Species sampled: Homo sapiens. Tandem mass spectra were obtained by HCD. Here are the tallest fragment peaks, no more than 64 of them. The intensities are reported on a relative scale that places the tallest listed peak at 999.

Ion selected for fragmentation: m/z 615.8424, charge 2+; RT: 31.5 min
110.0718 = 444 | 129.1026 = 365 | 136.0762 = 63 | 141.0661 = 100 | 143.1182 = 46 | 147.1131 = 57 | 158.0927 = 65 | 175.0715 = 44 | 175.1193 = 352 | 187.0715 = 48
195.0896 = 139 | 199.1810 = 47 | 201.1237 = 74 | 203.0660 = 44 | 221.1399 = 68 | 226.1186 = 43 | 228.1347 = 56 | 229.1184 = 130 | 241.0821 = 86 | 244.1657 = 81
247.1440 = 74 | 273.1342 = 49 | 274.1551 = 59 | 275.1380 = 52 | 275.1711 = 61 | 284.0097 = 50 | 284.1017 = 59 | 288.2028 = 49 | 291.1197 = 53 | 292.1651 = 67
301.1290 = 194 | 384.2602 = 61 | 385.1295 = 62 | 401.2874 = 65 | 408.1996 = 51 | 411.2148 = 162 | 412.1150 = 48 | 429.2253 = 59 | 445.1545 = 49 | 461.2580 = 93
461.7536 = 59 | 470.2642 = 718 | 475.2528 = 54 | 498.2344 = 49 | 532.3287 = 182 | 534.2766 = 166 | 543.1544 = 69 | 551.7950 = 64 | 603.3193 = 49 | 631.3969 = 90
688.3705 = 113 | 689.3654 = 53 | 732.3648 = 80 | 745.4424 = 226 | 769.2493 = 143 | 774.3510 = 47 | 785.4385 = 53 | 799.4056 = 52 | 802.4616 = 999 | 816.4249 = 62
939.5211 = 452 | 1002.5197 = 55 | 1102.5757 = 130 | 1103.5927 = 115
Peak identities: y1 (175.1193) | y2 (288.2028) | y3 (401.2874) | y4 (532.3287) | y5 (631.3969) | y6 (745.4424) | y7 (802.4616) | y8 (939.5211) | y8++ (470.2642) | y9 (1102.5757) | y9++ (551.7950) | b2 (292.1651) | b3 (429.2253) | y1-NH3 (158.0927) | y3-NH3 (384.2602) | y7-NH3 (785.4385) | y8-NH3++ (461.7536) | b2-H2O (274.1551) | b2-NH3 (275.1380) | b3-H2O (411.2148) | internal HG (195.0896) | internal YH-CO (273.1342) | internal YH (301.1290) | internal HGNV (408.1996) | H immonium (110.0718) | Y immonium (136.0762)
Peptide: KYHGNVMLLR (99%)
Molecular formula: C55H91N17O13S
Error: -0.0 ppm
Intensity explained: 62%
Source protein: Fatty acid synthase (FASN, P49327)
Species: Homo sapiens
Precursor neutral mass: 1229.670 Da
Order not fixed by the main ion series: none